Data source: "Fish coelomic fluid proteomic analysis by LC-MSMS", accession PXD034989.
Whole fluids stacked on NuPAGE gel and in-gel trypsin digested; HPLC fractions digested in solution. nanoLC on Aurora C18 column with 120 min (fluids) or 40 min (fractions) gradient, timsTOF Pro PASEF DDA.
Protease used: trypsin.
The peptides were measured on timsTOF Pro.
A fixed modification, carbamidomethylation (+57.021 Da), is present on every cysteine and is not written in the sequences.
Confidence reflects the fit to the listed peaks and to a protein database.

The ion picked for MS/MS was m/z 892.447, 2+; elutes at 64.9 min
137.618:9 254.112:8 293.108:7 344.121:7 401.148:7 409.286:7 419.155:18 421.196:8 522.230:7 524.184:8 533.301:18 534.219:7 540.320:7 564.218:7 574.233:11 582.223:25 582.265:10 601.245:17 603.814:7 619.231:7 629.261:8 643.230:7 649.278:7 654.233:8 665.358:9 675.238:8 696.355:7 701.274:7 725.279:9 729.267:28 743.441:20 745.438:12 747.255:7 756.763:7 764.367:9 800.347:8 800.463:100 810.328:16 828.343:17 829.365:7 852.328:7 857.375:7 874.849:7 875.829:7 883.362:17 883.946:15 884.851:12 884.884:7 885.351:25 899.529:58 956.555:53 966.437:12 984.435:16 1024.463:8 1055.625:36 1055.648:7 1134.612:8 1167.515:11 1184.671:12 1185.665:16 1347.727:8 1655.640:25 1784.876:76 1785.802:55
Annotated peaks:
y5 533.301
y7 743.441
y8 800.463
y9 899.529
y10 956.555
y11 1055.625
y12 1184.671
y13 1347.727
b6 729.267
b7 828.343
b8 885.351
b9 984.435
y13-H2O^2 665.358
b4-H2O 419.155
b5-H2O 582.223
b7-H2O 810.328
b9-H2O 966.437
a7 800.347
a8 857.375
precursor-NH3^2 883.946
y12+i 1185.665
First choice: M[Oxidation]TSTYEVGVGPLGSITR
Estimated probability: 99%
Molecular formula: C76H126N20O27S
Cleavages seen: 8 of 16